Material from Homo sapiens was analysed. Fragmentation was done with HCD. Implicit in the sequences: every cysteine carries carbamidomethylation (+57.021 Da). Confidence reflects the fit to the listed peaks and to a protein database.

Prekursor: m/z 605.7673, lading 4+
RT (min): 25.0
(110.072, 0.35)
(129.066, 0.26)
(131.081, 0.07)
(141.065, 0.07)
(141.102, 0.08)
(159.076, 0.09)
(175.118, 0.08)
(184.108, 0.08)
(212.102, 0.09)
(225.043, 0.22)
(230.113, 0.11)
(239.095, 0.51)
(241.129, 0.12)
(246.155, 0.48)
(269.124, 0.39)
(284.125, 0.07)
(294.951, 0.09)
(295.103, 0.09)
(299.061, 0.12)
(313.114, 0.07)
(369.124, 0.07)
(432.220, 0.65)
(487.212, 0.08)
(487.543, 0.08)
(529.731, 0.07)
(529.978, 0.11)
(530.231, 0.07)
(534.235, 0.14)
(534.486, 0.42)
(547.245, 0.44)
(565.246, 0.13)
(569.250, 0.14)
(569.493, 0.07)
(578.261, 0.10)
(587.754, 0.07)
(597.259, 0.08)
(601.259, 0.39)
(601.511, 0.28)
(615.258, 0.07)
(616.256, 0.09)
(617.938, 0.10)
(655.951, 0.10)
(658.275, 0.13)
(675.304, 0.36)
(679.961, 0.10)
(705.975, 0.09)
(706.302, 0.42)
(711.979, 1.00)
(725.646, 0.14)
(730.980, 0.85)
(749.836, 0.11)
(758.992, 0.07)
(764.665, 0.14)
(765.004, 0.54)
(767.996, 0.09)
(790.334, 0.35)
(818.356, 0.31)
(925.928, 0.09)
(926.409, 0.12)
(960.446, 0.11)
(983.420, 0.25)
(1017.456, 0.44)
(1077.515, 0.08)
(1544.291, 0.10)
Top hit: GATGPADSQHESQHGGLDQDGEAR
Conf.: very high
Modifications: none
Bonds covered: 14 of 23
Species: Homo sapiens
Residues the ladder does not order: G1-A2, P5-A6, D7-Q9, E11-H14, G16-L17, G21-E22
Peak identities:
(110.072, 0.35) = Imm-H
(129.066, 0.26) = b2+
(131.081, 0.07) = internal TG-CO
(141.065, 0.07) = internal TG-H2O
(141.102, 0.08) = ?
(159.076, 0.09) = internal TG
(175.118, 0.08) = y1+
(184.108, 0.08) = ?
(212.102, 0.09) = b3-H2O+
(225.043, 0.22) = ?
(230.113, 0.11) = b3+
(239.095, 0.51) = ?
(241.129, 0.12) = ?
(246.155, 0.48) = y2+
(269.124, 0.39) = b4-H2O+
(284.125, 0.07) = internal PAD
(294.951, 0.09) = ?
(295.103, 0.09) = ?
(299.061, 0.12) = ?
(313.114, 0.07) = ?
(369.124, 0.07) = ?
(432.220, 0.65) = y4+
(487.212, 0.08) = ?
(487.543, 0.08) = b15+++
(529.731, 0.07) = ?
(529.978, 0.11) = ?
(530.231, 0.07) = ?
(534.235, 0.14) = ?
(534.486, 0.42) = ?
(547.245, 0.44) = y5+
(565.246, 0.13) = ?
(569.250, 0.14) = y11-NH3++
(569.493, 0.07) = ?
(578.261, 0.10) = ?
(587.754, 0.07) = ?
(597.259, 0.08) = ?
(601.259, 0.39) = p-H2O++++
(601.511, 0.28) = p-NH3++++
(615.258, 0.07) = ?
(616.256, 0.09) = ?
(617.938, 0.10) = ?
(655.951, 0.10) = y18+++
(658.275, 0.13) = y6-NH3+
(675.304, 0.36) = y6+
(679.961, 0.10) = ?
(705.975, 0.09) = ?
(706.302, 0.42) = ?
(711.979, 1.00) = y20+++
(725.646, 0.14) = b22+++
(730.980, 0.85) = y21+++
(749.836, 0.11) = y14++
(758.992, 0.07) = ?
(764.665, 0.14) = y22+++
(765.004, 0.54) = ?
(767.996, 0.09) = ?
(790.334, 0.35) = y7+
(818.356, 0.31) = y15++
(925.928, 0.09) = ?
(926.409, 0.12) = ?
(960.446, 0.11) = y9+
(983.420, 0.25) = y18++
(1017.456, 0.44) = y10+
(1077.515, 0.08) = ?
(1544.291, 0.10) = ?